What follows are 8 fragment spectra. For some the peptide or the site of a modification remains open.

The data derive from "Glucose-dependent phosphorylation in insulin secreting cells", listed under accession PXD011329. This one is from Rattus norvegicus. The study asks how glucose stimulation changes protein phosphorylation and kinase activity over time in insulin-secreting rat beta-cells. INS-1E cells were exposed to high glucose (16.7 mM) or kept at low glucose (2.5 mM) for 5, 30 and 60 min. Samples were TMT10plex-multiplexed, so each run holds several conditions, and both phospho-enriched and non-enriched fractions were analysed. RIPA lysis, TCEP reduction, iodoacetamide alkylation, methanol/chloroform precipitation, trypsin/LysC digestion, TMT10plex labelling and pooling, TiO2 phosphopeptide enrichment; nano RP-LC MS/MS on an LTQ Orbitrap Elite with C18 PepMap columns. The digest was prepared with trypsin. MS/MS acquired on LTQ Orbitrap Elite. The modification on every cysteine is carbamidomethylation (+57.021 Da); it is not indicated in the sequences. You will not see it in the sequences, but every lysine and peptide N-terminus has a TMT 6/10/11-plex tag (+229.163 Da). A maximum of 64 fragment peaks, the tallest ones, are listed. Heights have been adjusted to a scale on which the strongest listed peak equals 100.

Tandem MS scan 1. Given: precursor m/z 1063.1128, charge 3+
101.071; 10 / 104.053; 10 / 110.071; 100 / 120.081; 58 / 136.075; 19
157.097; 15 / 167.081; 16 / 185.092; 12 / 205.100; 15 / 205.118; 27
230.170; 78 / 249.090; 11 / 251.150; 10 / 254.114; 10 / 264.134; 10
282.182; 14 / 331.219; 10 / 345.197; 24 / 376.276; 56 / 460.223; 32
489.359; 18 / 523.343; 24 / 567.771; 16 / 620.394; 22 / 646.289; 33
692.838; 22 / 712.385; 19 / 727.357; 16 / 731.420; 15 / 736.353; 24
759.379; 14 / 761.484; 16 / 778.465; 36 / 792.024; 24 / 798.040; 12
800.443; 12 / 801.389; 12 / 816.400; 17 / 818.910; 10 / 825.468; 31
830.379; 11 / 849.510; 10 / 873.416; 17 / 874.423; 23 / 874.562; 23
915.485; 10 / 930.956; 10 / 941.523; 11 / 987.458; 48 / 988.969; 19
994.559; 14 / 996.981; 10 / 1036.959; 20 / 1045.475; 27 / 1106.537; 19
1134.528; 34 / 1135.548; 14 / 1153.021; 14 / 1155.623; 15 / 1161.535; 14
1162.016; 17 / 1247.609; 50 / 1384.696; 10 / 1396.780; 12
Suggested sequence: DDGELGGNFLHSFQNDNYS(ph)PSM(ox)TMSV
Assignment confidence: moderate
Alternative assignments: DDGELGGNFLHSFQNDNYSPS(ph)M(ox)TMSV [very low]
Peak annotations for the leading candidate:
* 110.071 = imm. H
* 230.170 = tag ion
* 120.081 = imm. F
* 1247.609 = b10
* 987.458 = b8
* 1134.528 = b9
* 646.289 = b4
* 460.223 = b2
* 1045.475 = b17++
* 205.118 = y2
* 736.353 = b12++
* 345.197 = b1
* 692.838 = b11++
* 1036.959 = b17-NH3++
* 1106.537 = a9
* 136.075 = imm. Y
* 873.416 = b7
* 816.400 = b6
* 167.081 = PS-H2O internal
* 727.357 = b12-H2O++
* 157.097 = PS-CO internal
* 759.379 = b5
* 185.092 = PS internal
* 249.090 = M(ox)T internal
* 101.071 = imm. Q
* 104.053 = imm. M
* 251.150 = LH internal

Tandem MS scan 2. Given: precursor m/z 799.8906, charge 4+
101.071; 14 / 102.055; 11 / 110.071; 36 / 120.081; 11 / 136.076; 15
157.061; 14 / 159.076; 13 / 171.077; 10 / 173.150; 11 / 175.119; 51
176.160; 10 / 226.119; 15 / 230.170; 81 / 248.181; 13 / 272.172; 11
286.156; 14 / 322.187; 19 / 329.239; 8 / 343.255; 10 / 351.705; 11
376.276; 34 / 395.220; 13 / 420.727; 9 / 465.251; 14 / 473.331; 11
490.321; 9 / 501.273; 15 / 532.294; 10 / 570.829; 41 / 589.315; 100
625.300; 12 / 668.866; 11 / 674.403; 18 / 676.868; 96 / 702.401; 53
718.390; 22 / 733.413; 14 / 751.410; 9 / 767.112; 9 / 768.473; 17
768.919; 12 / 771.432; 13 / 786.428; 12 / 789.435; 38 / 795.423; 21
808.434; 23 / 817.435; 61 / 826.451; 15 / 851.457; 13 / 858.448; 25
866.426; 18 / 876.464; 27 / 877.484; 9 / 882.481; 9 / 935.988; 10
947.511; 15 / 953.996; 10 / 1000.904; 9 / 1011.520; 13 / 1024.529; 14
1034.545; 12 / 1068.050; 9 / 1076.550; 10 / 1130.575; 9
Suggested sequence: TNSGISSASGGSTEPTT(ph)PDSERPAQALLR
Assignment confidence: high
Mods: phosphorylation on T17
Peak annotations:
* 589.315 = b4
* 676.868 = y12++
* 230.170 = tag ion
* 817.435 = y15-H3PO4++
* 702.401 = b5
* 175.119 = y1
* 570.829 = y10++
* 789.435 = b6
* 876.464 = b7
* 858.448 = b7-H2O
* 718.390 = y13-H3PO4++
* 674.403 = a5
* 866.426 = y15++
* 768.473 = y7
* 101.071 = imm. Q
* 159.076 = SA internal
* 102.055 = imm. E
* 532.294 = b3
* 1130.575 = b11-H2O

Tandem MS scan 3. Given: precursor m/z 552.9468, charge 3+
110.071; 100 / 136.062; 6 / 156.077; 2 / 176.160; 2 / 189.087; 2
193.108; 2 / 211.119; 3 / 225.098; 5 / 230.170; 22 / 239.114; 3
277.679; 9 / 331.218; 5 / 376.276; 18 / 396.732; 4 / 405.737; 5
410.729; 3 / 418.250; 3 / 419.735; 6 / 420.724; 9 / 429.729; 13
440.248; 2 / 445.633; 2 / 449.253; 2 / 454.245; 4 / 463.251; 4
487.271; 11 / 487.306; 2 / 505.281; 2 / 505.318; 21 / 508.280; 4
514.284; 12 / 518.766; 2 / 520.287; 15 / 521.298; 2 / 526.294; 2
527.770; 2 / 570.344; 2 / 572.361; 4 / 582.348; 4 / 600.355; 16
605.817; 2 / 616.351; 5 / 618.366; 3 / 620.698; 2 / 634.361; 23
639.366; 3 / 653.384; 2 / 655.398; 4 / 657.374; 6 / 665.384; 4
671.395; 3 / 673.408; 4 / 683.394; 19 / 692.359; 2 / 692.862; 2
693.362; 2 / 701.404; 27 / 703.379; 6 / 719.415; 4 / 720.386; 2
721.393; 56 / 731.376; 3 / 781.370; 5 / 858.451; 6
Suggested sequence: TSS(ph)LTHSEEK
Assignment confidence: moderate
Alternative assignments: TSSLT(ph)HSEEK [very low]
Peak annotations for the leading candidate:
* 110.071 = imm. H
* 721.393 = y4
* 701.404 = b5-H3PO4
* 634.361 = y3
* 230.170 = tag ion
* 505.318 = y2
* 376.276 = y1
* 600.355 = b4-H3PO4
* 520.287 = p-H3PO4+++
* 429.729 = y5++
* 487.271 = b3-H3PO4
* 420.724 = y5-H2O++
* 703.379 = y4-H2O
* 858.451 = y5
* 419.735 = b6-H3PO4++
* 781.370 = b5-H2O
* 331.218 = b1
* 616.351 = y3-H2O
* 225.098 = HS internal
* 463.251 = b7-H3PO4++
* 418.250 = b2
* 239.114 = TH internal
* 211.119 = TH-CO internal
* 487.306 = y2-H2O
* 527.770 = b8-H3PO4++

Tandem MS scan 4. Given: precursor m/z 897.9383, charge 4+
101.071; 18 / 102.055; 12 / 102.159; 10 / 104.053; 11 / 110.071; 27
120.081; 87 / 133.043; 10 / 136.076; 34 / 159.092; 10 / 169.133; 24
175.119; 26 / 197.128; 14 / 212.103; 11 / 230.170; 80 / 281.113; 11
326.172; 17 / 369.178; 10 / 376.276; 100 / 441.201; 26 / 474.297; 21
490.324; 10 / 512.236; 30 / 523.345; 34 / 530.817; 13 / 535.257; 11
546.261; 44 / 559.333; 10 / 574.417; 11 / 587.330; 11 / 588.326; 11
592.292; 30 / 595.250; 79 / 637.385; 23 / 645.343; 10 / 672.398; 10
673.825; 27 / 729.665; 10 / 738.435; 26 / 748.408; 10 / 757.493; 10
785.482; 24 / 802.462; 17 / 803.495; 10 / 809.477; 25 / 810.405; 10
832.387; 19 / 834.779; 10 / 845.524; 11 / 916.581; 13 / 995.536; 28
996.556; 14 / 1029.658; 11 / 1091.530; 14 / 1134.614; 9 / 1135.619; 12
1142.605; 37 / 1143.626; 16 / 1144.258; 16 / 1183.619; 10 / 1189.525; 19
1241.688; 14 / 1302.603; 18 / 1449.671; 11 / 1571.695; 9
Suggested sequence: TS(ph)STGSSSNALFSTQAPVEDAVFGEATNFK
Assignment confidence: very low
Alternative assignments: TSS(ph)TGSSSNALFSTQAPVEDAVFGEATNFK [very low]; TSSTGS(ph)SSNALFSTQAPVEDAVFGEATNFK [very low]; TSSTGSS(ph)SNALFSTQAPVEDAVFGEATNFK [very low]
Peak annotations for the leading candidate:
* 376.276 = y1
* 120.081 = imm. F
* 230.170 = tag ion
* 1142.605 = y8
* 523.345 = y2
* 512.236 = PVEDA internal
* 995.536 = y7
* 738.435 = y4
* 441.201 = PVED internal
* 809.477 = y5
* 637.385 = y3
* 101.071 = imm. Q
* 326.172 = PVE internal
* 1091.530 = b10-H3PO4
* 1241.688 = y9
* 102.055 = imm. E
* 588.326 = b4-H3PO4
* 1449.671 = b12
* 645.343 = b5-H3PO4

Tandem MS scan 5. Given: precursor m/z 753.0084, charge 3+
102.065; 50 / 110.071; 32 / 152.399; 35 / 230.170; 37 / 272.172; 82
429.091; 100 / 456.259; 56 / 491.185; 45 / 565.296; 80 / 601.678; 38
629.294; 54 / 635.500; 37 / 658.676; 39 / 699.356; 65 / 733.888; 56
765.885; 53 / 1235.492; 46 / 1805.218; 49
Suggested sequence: HM(ox)DPPPAPM(ox)QDRS(ph)PSPR
Assignment confidence: low
Alternative assignments: HM(ox)DPPPAPM(ox)QDRSPS(ph)PR [very low]
Peak annotations for the leading candidate:
* 272.172 = y2
* 565.296 = b3-CH4SO
* 456.259 = y4
* 629.294 = b3
* 765.885 = y14-H3PO4++
* 230.170 = tag ion
* 110.071 = imm. H

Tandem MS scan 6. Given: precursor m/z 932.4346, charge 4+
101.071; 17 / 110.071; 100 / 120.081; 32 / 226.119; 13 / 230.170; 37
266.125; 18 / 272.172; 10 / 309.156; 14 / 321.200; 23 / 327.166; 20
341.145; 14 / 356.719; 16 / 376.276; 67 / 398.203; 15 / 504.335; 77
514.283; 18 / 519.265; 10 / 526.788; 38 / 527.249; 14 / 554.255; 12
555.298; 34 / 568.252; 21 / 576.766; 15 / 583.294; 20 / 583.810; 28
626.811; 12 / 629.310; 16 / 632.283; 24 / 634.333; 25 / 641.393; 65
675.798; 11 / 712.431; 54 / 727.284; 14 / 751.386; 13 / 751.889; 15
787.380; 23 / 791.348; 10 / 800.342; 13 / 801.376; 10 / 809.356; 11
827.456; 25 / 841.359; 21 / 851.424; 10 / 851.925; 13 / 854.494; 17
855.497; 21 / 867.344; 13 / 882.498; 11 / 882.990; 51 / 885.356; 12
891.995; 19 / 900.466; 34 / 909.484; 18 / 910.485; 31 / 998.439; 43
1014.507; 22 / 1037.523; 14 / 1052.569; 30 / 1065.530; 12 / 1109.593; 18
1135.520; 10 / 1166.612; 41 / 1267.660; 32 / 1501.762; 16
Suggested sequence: T(ph)NSDSALHQSTM(ox)TPTQAESFTGGPQDAHQK
Assignment confidence: low
Alternative assignments: TNS(ph)DSALHQSTM(ox)TPTQAESFTGGPQDAHQK [low]
Peak annotations for the leading candidate:
* 110.071 = imm. H
* 504.335 = y2
* 376.276 = y1
* 641.393 = y3
* 712.431 = y4
* 998.439 = b7
* 1166.612 = y9
* 526.788 = y7++
* 230.170 = tag ion
* 555.298 = y8++
* 900.466 = b7-H3PO4
* 1267.660 = y10
* 120.081 = imm. F
* 1052.569 = y7
* 583.810 = y9++
* 827.456 = y5
* 634.333 = y10++
* 632.283 = b9++
* 321.200 = y3++
* 787.380 = b6-H3PO4
* 1014.507 = y17++
* 841.359 = b13-H2O++
* 568.252 = b8++
* 327.166 = PTQ internal
* 583.294 = b9-H3PO4++
* 514.283 = b3-H3PO4
* 1109.593 = y8
* 266.125 = HQ internal
* 101.071 = imm. Q
* 629.310 = b4-H3PO4
* 1501.762 = y12
* 356.719 = y4++
* 398.203 = PTQA internal
* 751.889 = y12++ isotope
* 309.156 = PTQ-H2O internal
* 727.284 = b4
* 1037.523 = b8-H3PO4
* 341.145 = PQD internal
* 527.249 = PTQAE internal
* 867.344 = b6-H2O
* 751.386 = y12++
* 851.925 = y14++ isotope
* 226.119 = PQ internal
* 885.356 = b6
* 626.811 = b10-H3PO4++
* 675.798 = b10++
* 851.424 = y14++
* 519.265 = b8-H3PO4++
* 801.376 = b13-H3PO4++

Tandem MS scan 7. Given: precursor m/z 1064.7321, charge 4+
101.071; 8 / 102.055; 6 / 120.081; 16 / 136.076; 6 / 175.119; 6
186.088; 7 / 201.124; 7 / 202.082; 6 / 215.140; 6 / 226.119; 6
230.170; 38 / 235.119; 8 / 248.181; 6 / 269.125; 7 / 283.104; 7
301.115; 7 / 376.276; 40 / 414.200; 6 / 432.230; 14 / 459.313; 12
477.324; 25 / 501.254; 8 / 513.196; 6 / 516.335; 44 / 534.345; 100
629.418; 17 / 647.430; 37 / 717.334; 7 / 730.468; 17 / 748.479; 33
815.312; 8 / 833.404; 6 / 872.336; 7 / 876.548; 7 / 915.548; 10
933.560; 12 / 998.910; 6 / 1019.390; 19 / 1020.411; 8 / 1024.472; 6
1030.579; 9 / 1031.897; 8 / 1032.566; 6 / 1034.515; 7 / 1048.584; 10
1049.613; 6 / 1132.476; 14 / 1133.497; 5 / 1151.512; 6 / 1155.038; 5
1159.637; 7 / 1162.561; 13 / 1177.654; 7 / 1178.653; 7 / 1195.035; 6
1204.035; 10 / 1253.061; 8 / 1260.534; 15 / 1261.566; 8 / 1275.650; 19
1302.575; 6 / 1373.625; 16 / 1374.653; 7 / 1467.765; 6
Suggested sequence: SDS(ph)SEGFLQLPHQDS(ph)QDSSSVGSNSLEDGQTLGTK
Assignment confidence: very low
Alternative assignments: SDS(ph)SEGFLQLPHQDSQDS(ph)SSVGSNSLEDGQTLGTK [very low]; SDS(ph)SEGFLQLPHQDSQDSS(ph)SVGSNSLEDGQTLGTK [very low]; SDS(ph)SEGFLQLPHQDSQDSSS(ph)VGSNSLEDGQTLGTK [very low]
Peak annotations for the leading candidate:
* 534.345 = y3
* 516.335 = y3-H2O
* 376.276 = y1
* 230.170 = tag ion
* 647.430 = y4
* 748.479 = y5
* 477.324 = y2
* 1019.390 = b7
* 1275.650 = b10-H3PO4
* 629.418 = y4-H2O
* 730.468 = y5-H2O
* 1373.625 = b10
* 120.081 = imm. F
* 1260.534 = b9
* 432.230 = b2
* 1132.476 = b8
* 1162.561 = b9-H3PO4
* 933.560 = y7
* 459.313 = y2-H2O
* 915.548 = y7-H2O
* 1048.584 = y8
* 1030.579 = y8-H2O
* 501.254 = b3-H3PO4
* 815.312 = b5
* 101.071 = imm. Q
* 235.119 = PH internal
* 717.334 = b5-H3PO4
* 186.088 = GQ internal
* 201.124 = SL internal
* 872.336 = b6
* 876.548 = y6
* 1034.515 = b8-H3PO4
* 301.115 = DGQ internal
* 1195.035 = y21-NH3++
* 102.055 = imm. E
* 202.082 = SN internal
* 215.140 = TL internal

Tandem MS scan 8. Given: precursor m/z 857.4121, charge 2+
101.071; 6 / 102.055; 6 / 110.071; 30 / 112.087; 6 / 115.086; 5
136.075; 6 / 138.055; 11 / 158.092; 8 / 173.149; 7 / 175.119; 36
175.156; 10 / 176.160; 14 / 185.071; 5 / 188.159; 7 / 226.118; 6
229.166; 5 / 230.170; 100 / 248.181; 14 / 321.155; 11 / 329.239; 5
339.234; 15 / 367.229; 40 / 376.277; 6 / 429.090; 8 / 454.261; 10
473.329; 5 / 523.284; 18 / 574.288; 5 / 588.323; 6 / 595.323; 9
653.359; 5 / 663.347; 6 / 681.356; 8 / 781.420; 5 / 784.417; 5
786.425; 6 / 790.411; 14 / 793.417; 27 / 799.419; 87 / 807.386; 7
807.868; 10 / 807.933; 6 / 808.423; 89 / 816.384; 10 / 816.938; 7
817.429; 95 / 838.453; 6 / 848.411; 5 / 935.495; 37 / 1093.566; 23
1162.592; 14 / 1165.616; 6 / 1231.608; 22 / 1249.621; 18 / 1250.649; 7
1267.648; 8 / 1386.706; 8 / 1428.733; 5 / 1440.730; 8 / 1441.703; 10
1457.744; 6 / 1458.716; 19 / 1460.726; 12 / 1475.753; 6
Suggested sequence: HSS(ph)GTPGSVGSLYR
Assignment confidence: high
Mods: phosphorylation on S3
Peak annotations:
* 230.170 = tag ion
* 808.423 = p-H3PO4++
* 367.229 = b1
* 935.495 = y9
* 175.119 = y1
* 110.071 = imm. H
* 1093.566 = y11
* 1249.621 = y13-H3PO4
* 523.284 = b3-H3PO4
* 339.234 = a1
* 1162.592 = y12-H3PO4
* 321.155 = y2-NH3
* 454.261 = b2
* 595.323 = y5
* 158.092 = y1-NH3
* 681.356 = b5-H3PO4
* 136.075 = imm. Y
* 112.087 = imm. R-NH3
* 781.420 = y7
* 848.411 = p-H2O++